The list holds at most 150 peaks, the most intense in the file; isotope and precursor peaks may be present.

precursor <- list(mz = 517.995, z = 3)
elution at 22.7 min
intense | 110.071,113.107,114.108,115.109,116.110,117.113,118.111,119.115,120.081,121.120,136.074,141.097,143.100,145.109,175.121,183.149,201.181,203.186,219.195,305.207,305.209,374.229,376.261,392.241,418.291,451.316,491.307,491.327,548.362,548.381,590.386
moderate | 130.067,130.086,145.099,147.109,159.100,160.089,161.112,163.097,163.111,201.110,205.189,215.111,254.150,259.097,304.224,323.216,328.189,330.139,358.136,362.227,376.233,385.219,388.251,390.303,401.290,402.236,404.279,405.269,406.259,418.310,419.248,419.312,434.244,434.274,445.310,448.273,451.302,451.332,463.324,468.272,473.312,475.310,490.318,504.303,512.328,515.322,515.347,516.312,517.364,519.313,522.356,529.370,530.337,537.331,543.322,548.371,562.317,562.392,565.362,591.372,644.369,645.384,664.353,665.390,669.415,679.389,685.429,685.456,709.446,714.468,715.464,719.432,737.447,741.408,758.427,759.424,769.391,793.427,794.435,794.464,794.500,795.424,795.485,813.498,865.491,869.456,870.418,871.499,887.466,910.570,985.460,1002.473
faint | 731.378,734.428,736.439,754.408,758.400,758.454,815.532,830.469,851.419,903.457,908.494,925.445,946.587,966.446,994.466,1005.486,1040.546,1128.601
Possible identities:
1) [iTRAQ8plex]-SVVFGPLPK[iTRAQ8plex] - 99%
Mods: an iTRAQ 8-plex tag on the N-terminus and an iTRAQ 8-plex tag on K9
Theoretical neutral mass: 1550.9646 Da
Measured neutral mass: 1550.963 Da
Peak labels:
ion	m/z
tag reporter	113.11
tag reporter	114.11
tag reporter	115.11
tag reporter	116.11
tag reporter	117.11
tag reporter	118.11
tag reporter	119.12
tag reporter	121.12
tag ion	305.21
b1+	392.24
y1+	451.32
a2+	463.32
b2+	491.31
precursor-NH3+++	512.33
y2+	548.37
a3+	562.39
b3+	590.39
b4-H2O+	719.43
b4+	737.45
b5+	794.46
y5+	815.53

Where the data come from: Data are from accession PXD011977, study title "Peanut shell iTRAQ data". Sampled organism(s): Arachis hypogaea. Sample details: run type: fraction series; material: shell; extract: high-pH reversed-phase peptide fraction; itraq channels: mixed treatment conditions. enzyme=trypsin. Instrument: TripleTOF 5600.